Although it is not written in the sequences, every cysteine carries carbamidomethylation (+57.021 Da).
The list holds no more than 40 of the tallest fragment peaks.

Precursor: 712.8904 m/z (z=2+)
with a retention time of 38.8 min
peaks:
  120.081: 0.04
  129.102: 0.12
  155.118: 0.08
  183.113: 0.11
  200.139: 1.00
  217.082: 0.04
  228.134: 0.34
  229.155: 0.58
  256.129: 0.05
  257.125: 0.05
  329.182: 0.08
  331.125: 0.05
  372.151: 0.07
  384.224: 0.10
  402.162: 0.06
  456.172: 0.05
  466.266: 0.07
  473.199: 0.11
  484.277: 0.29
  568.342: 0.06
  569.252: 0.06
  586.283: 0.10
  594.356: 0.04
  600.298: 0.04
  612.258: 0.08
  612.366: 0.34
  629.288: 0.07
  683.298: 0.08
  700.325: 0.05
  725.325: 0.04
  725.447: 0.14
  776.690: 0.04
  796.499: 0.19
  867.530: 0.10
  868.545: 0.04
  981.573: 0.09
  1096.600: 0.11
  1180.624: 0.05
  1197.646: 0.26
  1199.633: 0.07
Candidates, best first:
* NITDNAAIKPGTPL (near certain, 99%)
Precursor mass error: -0.6 ppm
Matched intensity: 80%
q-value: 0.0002
Order taken from the database: N1-I2, P10-T12, P13-L14
Assignments: 200.14 = a2, 217.08 = TD internal, 228.13 = b2, 229.16 = y2, 256.13 = PGT internal, 257.13 = NAA internal, 329.18 = b3, 331.13 = TDN internal, 372.15 = DNAA internal, 384.22 = KPGT internal, 402.16 = TDNA internal, 466.27 = y5-18, 484.28 = y5, 594.36 = y6-18, 612.26 = b6-17, 612.37 = y6, 629.29 = b6, 683.30 = b7-17, 700.33 = b7, 796.50 = y8, 867.53 = y9, 981.57 = y10, 1096.60 = y11, 1180.62 = y12-17, 1197.65 = y12

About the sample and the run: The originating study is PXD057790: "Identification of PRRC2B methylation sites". The material is from Homo sapiens. Sample details: strain: HEK 293T; extract: chymotrypsin digest. Digestion of the proteins employed chymotrypsin. Data were collected with HCD fragmentation on Q Exactive.